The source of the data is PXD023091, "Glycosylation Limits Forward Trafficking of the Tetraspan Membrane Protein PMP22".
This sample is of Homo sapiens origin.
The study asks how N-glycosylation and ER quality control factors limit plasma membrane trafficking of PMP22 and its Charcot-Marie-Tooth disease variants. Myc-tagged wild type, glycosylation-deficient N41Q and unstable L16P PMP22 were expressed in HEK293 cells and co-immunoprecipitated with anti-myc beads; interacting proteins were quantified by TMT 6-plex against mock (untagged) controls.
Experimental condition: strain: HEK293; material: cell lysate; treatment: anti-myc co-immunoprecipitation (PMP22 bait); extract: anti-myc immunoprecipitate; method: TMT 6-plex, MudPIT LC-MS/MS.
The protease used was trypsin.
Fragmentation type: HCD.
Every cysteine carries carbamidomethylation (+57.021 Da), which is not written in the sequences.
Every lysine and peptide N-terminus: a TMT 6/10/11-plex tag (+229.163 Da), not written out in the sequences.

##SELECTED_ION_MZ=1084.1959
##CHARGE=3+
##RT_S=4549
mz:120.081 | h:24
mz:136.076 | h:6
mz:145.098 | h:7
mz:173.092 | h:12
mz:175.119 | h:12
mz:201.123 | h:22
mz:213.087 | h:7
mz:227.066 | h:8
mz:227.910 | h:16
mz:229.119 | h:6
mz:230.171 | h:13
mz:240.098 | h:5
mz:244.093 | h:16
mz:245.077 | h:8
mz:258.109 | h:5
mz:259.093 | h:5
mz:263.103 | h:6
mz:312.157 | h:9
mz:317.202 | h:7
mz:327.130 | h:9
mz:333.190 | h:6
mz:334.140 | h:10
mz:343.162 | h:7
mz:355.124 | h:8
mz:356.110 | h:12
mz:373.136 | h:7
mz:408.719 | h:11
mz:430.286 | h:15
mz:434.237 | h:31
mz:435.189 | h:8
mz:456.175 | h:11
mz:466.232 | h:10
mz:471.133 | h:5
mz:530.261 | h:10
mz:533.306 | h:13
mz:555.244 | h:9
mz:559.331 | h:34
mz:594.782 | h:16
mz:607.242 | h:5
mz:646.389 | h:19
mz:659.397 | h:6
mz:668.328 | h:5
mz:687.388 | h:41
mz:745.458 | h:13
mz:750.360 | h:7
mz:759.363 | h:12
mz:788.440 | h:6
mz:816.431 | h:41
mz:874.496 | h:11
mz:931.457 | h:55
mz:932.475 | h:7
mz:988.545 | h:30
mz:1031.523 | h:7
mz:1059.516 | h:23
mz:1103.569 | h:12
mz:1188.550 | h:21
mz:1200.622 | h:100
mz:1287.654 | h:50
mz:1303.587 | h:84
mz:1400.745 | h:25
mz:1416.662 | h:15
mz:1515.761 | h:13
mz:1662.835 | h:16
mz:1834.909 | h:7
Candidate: SLEQEDQEDITAFDLSPDNEVLVTASR (99%)
PTMs: only the fixed ones
Theoretical neutral mass: 3249.5728 Da
Matched intensity: 88%
From protein: Transducin beta-like protein 3 (TBL3, Q12788)
Position in protein: 60-86
Protein's organism: Homo sapiens
Residues the ladder does not order: T11-A12, A25-S26
Ion assignments:
120.08  immonium F
145.10  internal-TA-CO
173.09  internal-TA
175.12  y1
201.12  internal-LS
213.09  internal-PD
227.07  internal-ED-H2O
229.12  internal-DI
230.17  intact tag
240.10  internal-EQ-H2O
244.09  internal-DQ
245.08  internal-ED
258.11  internal-EQ
263.10  internal-FD
317.20  b1
327.13  internal-PDN
333.19  y3
334.14  internal-AFD
343.16  internal-NEV
355.12  internal-QED-H2O
373.14  internal-QED
430.29  b2
434.24  y4
435.19  internal-TAFD
456.18  internal-PDNE
533.31  y5
555.24  internal-PDNEV
559.33  b3
646.39  y6
659.40  a4
668.33  internal-PDNEVL
687.39  b4
745.46  y7
788.44  a5
816.43  b5
874.50  y8
931.46  b6
988.55  y9
1031.52  a7
1059.52  b7
1103.57  y10
1188.55  b8
1200.62  y11
1287.65  y12
1303.59  b9
1400.75  y13
1416.66  b10
1515.76  y14
1662.84  y15
1834.91  y17